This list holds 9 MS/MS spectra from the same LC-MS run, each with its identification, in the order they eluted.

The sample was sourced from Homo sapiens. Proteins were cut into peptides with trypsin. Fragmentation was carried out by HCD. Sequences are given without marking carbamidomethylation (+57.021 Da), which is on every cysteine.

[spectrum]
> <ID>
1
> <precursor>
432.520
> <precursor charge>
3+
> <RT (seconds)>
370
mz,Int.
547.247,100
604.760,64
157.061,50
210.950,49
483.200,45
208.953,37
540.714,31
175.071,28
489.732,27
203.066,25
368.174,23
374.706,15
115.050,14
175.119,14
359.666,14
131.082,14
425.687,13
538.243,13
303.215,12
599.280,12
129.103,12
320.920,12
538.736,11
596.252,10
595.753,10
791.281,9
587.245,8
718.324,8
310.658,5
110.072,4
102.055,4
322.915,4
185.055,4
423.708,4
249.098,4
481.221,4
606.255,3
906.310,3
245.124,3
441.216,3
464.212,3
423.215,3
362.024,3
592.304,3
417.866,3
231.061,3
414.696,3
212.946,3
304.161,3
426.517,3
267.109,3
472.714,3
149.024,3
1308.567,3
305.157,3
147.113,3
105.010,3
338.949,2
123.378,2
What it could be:
* SDDDDRSSDRK (99%)
Peak assignments: [(129.103, "y1-H2O"), (147.113, "y1"), (175.071, "a2"), (185.055, "b2-H2O"), (203.066, "b2"), (231.061, "internal-DD"), (303.215, "y2"), (374.706, "y6^2+"), (423.215, "y7-H2O^2+"), (423.708, "y7-NH3^2+"), (426.517, "precursor-H2O^3+"), (481.221, "y8-NH3^2+"), (489.732, "y8^2+"), (538.243, "y9-H2O^2+"), (538.736, "y9-NH3^2+"), (547.247, "y9^2+"), (592.304, "y5"), (595.753, "y10-H2O^2+"), (596.252, "y10-NH3^2+"), (604.760, "y10^2+"), (791.281, "b7")]

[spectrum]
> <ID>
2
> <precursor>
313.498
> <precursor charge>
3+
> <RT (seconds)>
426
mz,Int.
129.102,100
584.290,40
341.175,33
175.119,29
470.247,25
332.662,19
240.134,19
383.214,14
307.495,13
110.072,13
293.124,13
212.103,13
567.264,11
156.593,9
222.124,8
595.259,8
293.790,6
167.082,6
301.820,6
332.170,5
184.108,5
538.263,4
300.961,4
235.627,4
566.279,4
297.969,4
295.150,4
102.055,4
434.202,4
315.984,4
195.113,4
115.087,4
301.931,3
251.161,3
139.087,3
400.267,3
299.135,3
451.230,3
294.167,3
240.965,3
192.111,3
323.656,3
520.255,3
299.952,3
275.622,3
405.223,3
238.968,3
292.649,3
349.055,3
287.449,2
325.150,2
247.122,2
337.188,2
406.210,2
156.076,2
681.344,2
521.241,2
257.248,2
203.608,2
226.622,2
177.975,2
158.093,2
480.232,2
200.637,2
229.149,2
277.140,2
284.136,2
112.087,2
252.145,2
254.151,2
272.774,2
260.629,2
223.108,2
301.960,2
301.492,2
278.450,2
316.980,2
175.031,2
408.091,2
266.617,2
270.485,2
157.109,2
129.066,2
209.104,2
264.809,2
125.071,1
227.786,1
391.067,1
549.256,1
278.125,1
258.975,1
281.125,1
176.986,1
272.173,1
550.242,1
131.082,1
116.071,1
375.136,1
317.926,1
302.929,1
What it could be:
* EKPNSAHR (99%)
Peak assignments: [(102.055, "a1"), (110.072, "imm(H)"), (112.087, "imm(R-NH3)"), (156.593, "y2^2+"), (157.109, "y1-H2O"), (158.093, "y1-NH3"), (175.119, "y1"), (184.108, "internal-PN-CO"), (192.111, "y3^2+"), (209.104, "internal-AH"), (212.103, "internal-PN"), (226.622, "y4-H2O^2+"), (227.786, "y6^3+"), (235.627, "y4^2+"), (240.134, "b2-H2O"), (270.485, "y7^3+"), (281.125, "internal-PNS-H2O"), (284.136, "y5-NH3^2+"), (292.649, "y5^2+"), (294.167, "y2-H2O"), (295.150, "y2-NH3"), (299.135, "internal-PNS"), (307.495, "precursor-H2O^3+"), (332.170, "y6-H2O^2+"), (332.662, "y6-NH3^2+"), (337.188, "b3-H2O"), (341.175, "y6^2+"), (383.214, "y3"), (405.223, "y7^2+"), (451.230, "b4-H2O"), (470.247, "y4"), (538.263, "b5-H2O"), (566.279, "y5-H2O"), (567.264, "y5-NH3"), (584.290, "y5"), (681.344, "y6")]

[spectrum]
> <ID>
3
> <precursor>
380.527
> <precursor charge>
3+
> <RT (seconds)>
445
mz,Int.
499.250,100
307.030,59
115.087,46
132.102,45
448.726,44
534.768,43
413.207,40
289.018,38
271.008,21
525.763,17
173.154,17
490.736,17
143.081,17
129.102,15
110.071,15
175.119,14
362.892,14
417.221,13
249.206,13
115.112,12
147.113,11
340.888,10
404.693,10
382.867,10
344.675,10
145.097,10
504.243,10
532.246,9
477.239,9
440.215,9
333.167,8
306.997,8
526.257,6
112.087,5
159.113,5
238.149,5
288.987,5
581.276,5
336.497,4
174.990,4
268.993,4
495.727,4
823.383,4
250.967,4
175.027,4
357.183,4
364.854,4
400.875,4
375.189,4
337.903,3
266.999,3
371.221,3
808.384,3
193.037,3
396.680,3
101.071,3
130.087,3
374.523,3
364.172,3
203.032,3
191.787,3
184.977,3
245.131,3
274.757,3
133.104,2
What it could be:
* AATAHRDQNR (99%)
Peak assignments: [(101.071, "imm(Q)"), (110.071, "imm(H)"), (112.087, "imm(R-NH3)"), (115.087, "a2"), (143.081, "b2"), (175.119, "y1"), (333.167, "y8^3+"), (344.675, "y5^2+"), (374.523, "precursor-H2O^3+"), (404.693, "y6-NH3^2+"), (413.207, "y6^2+"), (417.221, "y3"), (440.215, "y7-NH3^2+"), (448.726, "y7^2+"), (490.736, "y8-NH3^2+"), (499.250, "y8^2+"), (525.763, "y9-H2O^2+"), (526.257, "y9-NH3^2+"), (532.246, "y4"), (534.768, "y9^2+"), (808.384, "y6-NH3")]

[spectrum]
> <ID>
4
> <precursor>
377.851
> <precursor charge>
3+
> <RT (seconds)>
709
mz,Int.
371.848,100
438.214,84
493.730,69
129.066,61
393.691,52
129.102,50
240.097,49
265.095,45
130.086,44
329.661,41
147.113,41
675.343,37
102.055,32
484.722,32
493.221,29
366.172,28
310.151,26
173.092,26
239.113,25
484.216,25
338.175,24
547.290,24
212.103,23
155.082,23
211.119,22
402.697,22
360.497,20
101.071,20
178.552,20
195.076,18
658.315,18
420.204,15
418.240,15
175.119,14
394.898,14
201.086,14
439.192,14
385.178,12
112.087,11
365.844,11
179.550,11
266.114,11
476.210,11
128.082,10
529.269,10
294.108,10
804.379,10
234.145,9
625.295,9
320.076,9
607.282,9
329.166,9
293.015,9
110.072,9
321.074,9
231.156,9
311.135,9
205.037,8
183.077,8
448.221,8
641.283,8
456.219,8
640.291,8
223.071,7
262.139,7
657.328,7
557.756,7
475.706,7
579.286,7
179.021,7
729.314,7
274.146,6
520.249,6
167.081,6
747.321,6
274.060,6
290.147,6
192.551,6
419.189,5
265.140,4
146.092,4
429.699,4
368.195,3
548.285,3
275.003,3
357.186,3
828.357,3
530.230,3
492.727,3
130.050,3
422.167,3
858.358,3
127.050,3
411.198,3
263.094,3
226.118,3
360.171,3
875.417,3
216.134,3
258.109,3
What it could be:
* QQAEQERDK (99%)
Peak assignments: [(101.071, "a1"), (102.055, "imm(E)"), (112.087, "imm(R-NH3)"), (129.102, "y1-H2O"), (130.086, "y1-NH3"), (147.113, "y1"), (173.092, "internal-AE-CO"), (183.077, "internal-AE-H2O"), (201.086, "internal-AE"), (239.113, "b2-H2O"), (240.097, "b2-NH3"), (258.109, "internal-EQ"), (262.139, "y2"), (265.140, "y4-H2O^2+"), (274.146, "y4^2+"), (310.151, "b3-H2O"), (311.135, "b3-NH3"), (329.166, "y5-H2O^2+"), (329.661, "y5-NH3^2+"), (338.175, "y5^2+"), (371.848, "precursor-H2O^3+"), (393.691, "y6-H2O^2+"), (402.697, "y6^2+"), (418.240, "y3"), (429.699, "y7-NH3^2+"), (438.214, "y7^2+"), (439.192, "b4-H2O"), (484.216, "b8-H2O^2+"), (493.221, "b8^2+"), (493.730, "y8-NH3^2+"), (529.269, "y4-H2O"), (547.290, "y4"), (657.328, "y5-H2O"), (658.315, "y5-NH3"), (675.343, "y5"), (804.379, "y6"), (875.417, "y7")]

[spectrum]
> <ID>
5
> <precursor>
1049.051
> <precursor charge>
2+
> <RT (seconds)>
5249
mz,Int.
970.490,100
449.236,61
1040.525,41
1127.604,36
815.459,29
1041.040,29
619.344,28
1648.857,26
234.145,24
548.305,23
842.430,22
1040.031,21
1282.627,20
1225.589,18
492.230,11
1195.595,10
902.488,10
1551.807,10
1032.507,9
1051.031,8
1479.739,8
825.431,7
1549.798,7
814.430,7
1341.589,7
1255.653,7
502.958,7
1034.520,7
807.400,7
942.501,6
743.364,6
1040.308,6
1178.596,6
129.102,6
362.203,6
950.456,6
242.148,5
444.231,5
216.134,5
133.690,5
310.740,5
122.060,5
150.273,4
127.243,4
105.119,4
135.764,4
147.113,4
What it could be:
* RQAQQMVQPQSPVAVSQSK (99%)
Peak assignments: [(129.102, "y1-H2O"), (147.113, "y1"), (216.134, "y2-H2O"), (234.145, "y2"), (362.203, "y3"), (449.236, "y4"), (548.305, "y5"), (619.344, "y6"), (743.364, "b6"), (814.430, "a7"), (815.459, "y8"), (842.430, "b7"), (902.488, "y9"), (970.490, "b8"), (1040.031, "precursor-H2O^2+"), (1040.525, "precursor-NH3^2+"), (1127.604, "y11"), (1195.595, "b10"), (1255.653, "y12"), (1282.627, "b11"), (1549.798, "b14"), (1648.857, "b15")]

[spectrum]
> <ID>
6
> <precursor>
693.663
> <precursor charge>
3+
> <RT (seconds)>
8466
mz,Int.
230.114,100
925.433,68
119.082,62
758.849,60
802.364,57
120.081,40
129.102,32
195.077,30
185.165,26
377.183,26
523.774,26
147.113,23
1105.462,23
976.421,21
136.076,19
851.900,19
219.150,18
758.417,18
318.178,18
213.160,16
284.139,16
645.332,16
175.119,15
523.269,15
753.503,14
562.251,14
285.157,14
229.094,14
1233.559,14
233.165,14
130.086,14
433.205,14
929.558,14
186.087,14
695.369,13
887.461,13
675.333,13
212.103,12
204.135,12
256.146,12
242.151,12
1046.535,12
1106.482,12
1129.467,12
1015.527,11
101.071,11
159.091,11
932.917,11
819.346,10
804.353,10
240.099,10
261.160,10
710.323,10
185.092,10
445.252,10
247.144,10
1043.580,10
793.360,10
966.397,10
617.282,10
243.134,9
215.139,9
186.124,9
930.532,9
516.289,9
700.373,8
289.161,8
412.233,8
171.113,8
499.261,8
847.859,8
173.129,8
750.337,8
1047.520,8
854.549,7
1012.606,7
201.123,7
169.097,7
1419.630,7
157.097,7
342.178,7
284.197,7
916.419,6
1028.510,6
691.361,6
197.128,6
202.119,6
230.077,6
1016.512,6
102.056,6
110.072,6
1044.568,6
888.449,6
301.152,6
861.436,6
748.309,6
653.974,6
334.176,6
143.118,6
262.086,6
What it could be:
* TQFVSPWKEGDELEDNGK (99%)
Peak assignments: [(101.071, "imm(Q)"), (102.056, "imm(E)"), (120.081, "imm(F)"), (129.102, "y1-H2O"), (130.086, "y1-NH3"), (147.113, "y1"), (157.097, "internal-SP-CO"), (159.091, "imm(W)"), (185.092, "internal-SP"), (186.124, "y2-H2O"), (202.119, "a2"), (204.135, "y2"), (212.103, "b2-H2O"), (215.139, "internal-EL-CO"), (219.150, "internal-FV-CO"), (230.077, "internal-DN"), (230.114, "b2"), (243.134, "internal-EL"), (247.144, "internal-FV"), (256.146, "internal-PW-CO"), (284.139, "internal-PW"), (301.152, "y3-NH3"), (318.178, "y3"), (334.176, "internal-FVS"), (377.183, "b3"), (412.233, "internal-PWK"), (433.205, "y4"), (562.251, "y5"), (617.282, "y11^2+"), (675.333, "y6"), (710.323, "y12^2+"), (750.337, "y13-NH3^2+"), (758.849, "y13^2+"), (793.360, "y14-H2O^2+"), (802.364, "y14^2+"), (851.900, "y15^2+"), (925.433, "y16^2+"), (976.421, "y9"), (1105.462, "y10"), (1233.559, "y11"), (1419.630, "y12")]

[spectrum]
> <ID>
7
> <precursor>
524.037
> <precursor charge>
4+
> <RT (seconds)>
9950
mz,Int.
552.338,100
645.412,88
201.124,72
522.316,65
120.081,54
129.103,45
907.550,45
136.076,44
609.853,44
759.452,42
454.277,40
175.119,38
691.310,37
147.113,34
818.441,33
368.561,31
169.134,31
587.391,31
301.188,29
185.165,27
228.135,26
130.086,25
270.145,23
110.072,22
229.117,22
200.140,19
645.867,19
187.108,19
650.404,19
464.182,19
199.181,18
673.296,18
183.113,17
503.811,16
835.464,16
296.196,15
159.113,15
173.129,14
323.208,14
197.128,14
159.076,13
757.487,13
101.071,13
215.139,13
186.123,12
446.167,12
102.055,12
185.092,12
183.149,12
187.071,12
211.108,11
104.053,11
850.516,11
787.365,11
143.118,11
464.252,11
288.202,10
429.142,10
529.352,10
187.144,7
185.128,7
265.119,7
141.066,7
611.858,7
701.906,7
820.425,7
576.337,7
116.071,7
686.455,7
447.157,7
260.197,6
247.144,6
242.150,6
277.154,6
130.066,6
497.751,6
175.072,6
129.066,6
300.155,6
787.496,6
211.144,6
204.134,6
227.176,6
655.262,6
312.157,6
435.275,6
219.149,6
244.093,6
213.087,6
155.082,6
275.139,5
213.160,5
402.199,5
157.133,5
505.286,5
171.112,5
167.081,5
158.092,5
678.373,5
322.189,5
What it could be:
* QSM[+15.9949]TLNLADPVGSLKPHLR (99%)
Peak assignments: [(101.071, "a1"), (104.053, "imm(M)"), (110.072, "imm(H)"), (158.092, "y1-NH3"), (175.119, "y1"), (288.202, "y2"), (300.155, "internal-LAD"), (312.157, "internal-DPV"), (368.561, "y10^3+"), (446.167, "b4-H2O"), (447.157, "b4-NH3"), (454.277, "y8^2+"), (464.182, "b4"), (503.811, "y9^2+"), (505.286, "y4-NH3"), (522.316, "y4"), (552.338, "y10^2+"), (609.853, "y11^2+"), (650.404, "y5"), (673.296, "b6-H2O"), (691.310, "b6"), (701.906, "y13^2+"), (787.365, "b7-NH3"), (850.516, "y7"), (907.550, "y8")]

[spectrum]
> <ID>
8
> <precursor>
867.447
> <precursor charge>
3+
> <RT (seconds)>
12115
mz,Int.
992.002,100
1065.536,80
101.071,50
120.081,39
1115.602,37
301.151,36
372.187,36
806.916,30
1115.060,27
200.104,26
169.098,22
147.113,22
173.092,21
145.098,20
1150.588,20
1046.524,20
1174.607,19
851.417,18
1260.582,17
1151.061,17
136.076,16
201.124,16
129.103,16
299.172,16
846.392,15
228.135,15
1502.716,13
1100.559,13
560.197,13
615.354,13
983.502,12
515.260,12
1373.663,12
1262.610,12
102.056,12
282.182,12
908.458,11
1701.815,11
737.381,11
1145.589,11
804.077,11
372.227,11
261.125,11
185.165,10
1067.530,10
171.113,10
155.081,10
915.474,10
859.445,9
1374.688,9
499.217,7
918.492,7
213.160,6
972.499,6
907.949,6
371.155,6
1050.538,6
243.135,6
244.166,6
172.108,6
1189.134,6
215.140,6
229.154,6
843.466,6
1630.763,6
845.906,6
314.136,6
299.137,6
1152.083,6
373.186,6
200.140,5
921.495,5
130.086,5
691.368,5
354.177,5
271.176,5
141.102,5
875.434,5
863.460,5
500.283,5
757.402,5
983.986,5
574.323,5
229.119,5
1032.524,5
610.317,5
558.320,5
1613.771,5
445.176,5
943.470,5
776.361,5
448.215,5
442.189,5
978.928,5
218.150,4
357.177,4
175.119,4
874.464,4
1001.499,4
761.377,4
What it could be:
* TAQAVFPAIAQEICQEEVSRPAGK (98%)
Peak assignments: [(101.071, "imm(Q)"), (102.056, "imm(E)"), (120.081, "imm(F)"), (129.103, "y1-H2O"), (130.086, "y1-NH3"), (141.102, "internal-PA-CO"), (145.098, "a2"), (147.113, "y1"), (155.081, "b2-H2O"), (169.098, "internal-PA"), (171.113, "internal-AV"), (172.108, "internal-AQ-CO"), (173.092, "b2"), (200.104, "internal-AQ"), (201.124, "internal-EV-CO"), (215.140, "internal-EI-CO"), (229.119, "internal-EV"), (243.135, "internal-EI"), (282.182, "internal-PAI"), (299.172, "y6-H2O^2+"), (301.151, "b3"), (354.177, "b4-H2O"), (372.187, "b4"), (372.227, "y4"), (610.317, "internal-PAIAQE"), (615.354, "y6"), (843.466, "y8"), (851.417, "y15^2+"), (907.949, "y16^2+"), (908.458, "y16^2+ 13C"), (943.470, "y17^2+"), (972.499, "y9"), (983.502, "y18-NH3^2+"), (992.002, "y18^2+"), (1065.536, "y19^2+"), (1100.559, "y10"), (1115.060, "b20^2+"), (1150.588, "y21^2+"), (1260.582, "y11"), (1373.663, "y12"), (1502.716, "y13"), (1613.771, "y14-NH3"), (1630.763, "y14"), (1701.815, "y15")]

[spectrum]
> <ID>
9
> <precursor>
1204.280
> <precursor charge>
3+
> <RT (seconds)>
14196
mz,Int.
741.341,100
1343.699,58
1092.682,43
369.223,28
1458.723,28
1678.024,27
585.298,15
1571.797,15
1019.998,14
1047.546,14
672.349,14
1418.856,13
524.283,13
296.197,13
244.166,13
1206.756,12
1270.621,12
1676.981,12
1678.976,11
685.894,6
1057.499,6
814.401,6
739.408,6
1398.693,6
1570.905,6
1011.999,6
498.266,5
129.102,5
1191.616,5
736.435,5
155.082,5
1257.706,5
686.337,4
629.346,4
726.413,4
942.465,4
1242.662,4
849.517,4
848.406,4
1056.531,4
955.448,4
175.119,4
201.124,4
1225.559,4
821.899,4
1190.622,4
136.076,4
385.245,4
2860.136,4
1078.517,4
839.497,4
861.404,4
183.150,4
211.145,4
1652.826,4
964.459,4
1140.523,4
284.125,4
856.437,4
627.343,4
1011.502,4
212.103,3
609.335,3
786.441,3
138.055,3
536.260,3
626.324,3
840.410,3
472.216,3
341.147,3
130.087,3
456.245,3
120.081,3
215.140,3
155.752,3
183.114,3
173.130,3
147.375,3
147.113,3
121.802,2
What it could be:
* REDAITQQNTIQNEAVNLLDPGSSYLLQEPPR via the M+1 peak (90%)
Peak assignments: [(136.076, "imm(Y)"), (175.119, "y1"), (369.223, "y3"), (456.245, "internal-NLLD"), (472.216, "b4"), (498.266, "y4"), (585.298, "b5"), (626.324, "y5"), (672.349, "y12^2+"), (686.337, "b6"), (739.408, "y6"), (814.401, "b7"), (848.406, "b15-NH3^2+"), (942.465, "b8"), (1011.502, "b18-NH3^2+"), (1011.999, "b18-NH3^2+ 13C"), (1019.998, "b18^2+"), (1140.523, "b10-NH3"), (1270.621, "b11"), (1343.699, "y12"), (1398.693, "b12"), (1458.723, "y13"), (1571.797, "y14")]